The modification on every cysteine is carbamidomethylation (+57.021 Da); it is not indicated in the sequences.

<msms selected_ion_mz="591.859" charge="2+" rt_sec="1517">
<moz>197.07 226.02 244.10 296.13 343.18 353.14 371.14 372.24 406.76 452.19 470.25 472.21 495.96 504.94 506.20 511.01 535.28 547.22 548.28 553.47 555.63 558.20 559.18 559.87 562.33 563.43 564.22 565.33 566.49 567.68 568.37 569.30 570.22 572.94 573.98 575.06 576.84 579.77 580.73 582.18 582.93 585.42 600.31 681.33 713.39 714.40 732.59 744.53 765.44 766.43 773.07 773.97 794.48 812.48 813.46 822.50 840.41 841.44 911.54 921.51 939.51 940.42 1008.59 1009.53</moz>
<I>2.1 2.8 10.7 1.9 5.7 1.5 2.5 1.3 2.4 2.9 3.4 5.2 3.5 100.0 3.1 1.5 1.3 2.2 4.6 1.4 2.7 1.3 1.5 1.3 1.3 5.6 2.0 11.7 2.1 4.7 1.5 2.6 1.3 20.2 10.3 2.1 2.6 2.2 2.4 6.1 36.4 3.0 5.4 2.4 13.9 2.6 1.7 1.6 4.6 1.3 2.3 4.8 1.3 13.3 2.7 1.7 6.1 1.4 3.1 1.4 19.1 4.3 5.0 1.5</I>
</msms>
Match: SSPVVLKEVPK, probability 0.99
Molecular formula: C54H95N13O16
Calculated mass: 1181.7020 Da
Share of listed intensity explained: 66%
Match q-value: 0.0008
Observed mass: 1181.703 Da
Order not shown by the fragments: P3-V4, P10-K11
Fragment assignments:
- y4, 472.21
- y5, 600.31
- y6, 713.39
- y7, 812.48
- y7(2+), 406.76
- y9(2+), 504.94
- y10(2+), 548.28
- b4, 371.14
- b5, 470.25
- b8, 840.41
- b9, 939.51
- y2-H2O, 226.02
- b5-H2O, 452.19
- b6-H2O, 565.33
- y2 or a3, 244.10
- p-H2O(2+), 582.93
- b6-H2O M+1, 566.49
- y6 M+1, 714.40
- y7 M+1, 813.46
- b8 M+1, 841.44
- b9 M+1, 940.42

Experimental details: Conditions of this sample: run type: standard; material: synthetic tryptic peptide pool. Mass spectrometer: Orbitrap Fusion ETD. Fragmentation method: CID. Expect fragment mass errors of up to 0.5 m/z. These are synthetic peptides, not a digest.